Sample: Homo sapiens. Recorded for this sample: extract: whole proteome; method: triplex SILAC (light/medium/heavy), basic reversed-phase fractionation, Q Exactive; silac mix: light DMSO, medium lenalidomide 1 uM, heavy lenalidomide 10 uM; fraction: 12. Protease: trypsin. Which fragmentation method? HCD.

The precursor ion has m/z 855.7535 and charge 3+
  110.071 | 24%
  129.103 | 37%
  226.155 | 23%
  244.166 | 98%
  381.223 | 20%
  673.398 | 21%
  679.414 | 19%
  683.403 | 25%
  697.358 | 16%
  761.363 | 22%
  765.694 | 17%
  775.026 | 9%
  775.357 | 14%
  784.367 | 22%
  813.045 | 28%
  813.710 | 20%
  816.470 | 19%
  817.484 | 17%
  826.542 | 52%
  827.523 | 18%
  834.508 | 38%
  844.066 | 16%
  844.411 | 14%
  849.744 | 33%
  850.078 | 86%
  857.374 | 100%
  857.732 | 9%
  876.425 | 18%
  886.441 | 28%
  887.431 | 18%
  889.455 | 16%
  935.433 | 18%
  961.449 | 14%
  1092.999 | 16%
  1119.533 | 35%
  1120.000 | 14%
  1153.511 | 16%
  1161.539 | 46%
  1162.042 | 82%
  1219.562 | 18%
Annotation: 244.166 y2 +PK, 381.223 y3 +H, 761.363 y6 +DQH, 889.455 y7 +K, 1119.533 y9 +TE, 813.045 y23³⁺, 697.358 b7, 1092.999 b21²⁺, 1161.539 b22²⁺ +H, 129.103 y1-H2O, 226.155 y2-H2O, 849.744 precursor-H2O³⁺, 850.078 precursor-NH3³⁺, 110.071 imm(H), 1162.042 b22²⁺ iso1
Match: KSLGSSHSNSSSSSLTEKDQHHPK [probable, 90%]
PTMs: none; Molecular formula: C104H169N35O41; Calculated monoisotopic mass: 2564.2215 Da; Precursor error: +6.7 ppm; From protein: Protein FAM76B (FAM76B, Q5HYJ3); Position in protein: 147-170; Neutral mass: 2564.239 Da